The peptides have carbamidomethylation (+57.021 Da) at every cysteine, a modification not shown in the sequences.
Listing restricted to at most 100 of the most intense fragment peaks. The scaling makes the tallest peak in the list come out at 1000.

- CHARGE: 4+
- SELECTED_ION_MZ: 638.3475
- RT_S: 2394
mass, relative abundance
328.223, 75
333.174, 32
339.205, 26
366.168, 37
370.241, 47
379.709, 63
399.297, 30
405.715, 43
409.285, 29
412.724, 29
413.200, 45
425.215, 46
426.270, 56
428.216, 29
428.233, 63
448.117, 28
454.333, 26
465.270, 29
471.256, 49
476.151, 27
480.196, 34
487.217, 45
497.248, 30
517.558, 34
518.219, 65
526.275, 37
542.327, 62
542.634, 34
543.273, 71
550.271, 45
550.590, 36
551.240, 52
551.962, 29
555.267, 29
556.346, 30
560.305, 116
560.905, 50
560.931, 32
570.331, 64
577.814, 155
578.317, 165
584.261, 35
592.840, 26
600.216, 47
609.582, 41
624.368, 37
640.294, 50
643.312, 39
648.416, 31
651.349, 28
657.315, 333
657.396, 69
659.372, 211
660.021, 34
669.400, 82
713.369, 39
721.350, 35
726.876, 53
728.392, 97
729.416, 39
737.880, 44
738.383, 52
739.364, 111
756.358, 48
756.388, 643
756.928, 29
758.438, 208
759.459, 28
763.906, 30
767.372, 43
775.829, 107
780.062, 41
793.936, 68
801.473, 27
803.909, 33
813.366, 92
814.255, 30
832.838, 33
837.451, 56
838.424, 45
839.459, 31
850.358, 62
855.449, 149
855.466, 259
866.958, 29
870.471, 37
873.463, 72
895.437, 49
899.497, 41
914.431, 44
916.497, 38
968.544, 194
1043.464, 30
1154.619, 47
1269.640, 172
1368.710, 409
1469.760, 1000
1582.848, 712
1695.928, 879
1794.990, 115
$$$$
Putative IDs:
1) DADKLNVVLITVDPERDTPAQLK (firm)
Theoretical neutral mass: 2549.3701 Da | Intensity explained: 62% | Backbone bonds with an ion: 11 of 22 | Protein match: SCO1/SenC family protein (CCNA_03618, A0A0H3CC20) | Residues: 88-110 | Protein's organism: Caulobacter vibrioides | Order not shown by the fragments: D1-L5, P14-D17, P19-K23
Assigned peaks: int LIT = 328.223, int TVDP = 413.200, int LNVV = 426.270, b8^2 = 428.233, int DKLN = 471.256, b5 = 543.273, y5 = 556.346, y10^2 = 577.814, y10^2 13C = 578.317, b6-NH3 = 640.294, b6 = 657.315, y6 = 657.396, y13-NH3^2 = 726.876, a7 = 728.392, b7-H2O = 738.383, b7-NH3 = 739.364, b7 = 756.388, b8-H2O = 837.451, b8-NH3 = 838.424, y15-H2O^2 = 839.459, b8 = 855.449, b9 = 968.544, y10 = 1154.619, y11 = 1269.640, y12 = 1368.710, y13 = 1469.760, y14 = 1582.848, y15 = 1695.928, y16 = 1794.990

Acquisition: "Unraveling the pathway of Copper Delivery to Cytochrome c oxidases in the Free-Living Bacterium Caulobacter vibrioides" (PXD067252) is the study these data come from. In terms of species, the sample is from Caulobacter vibrioides NA1000. Sample details: strain: NA1000; material: whole cells. The peptides come from proteins digested with trypsin. The peptides were measured on timsTOF Pro.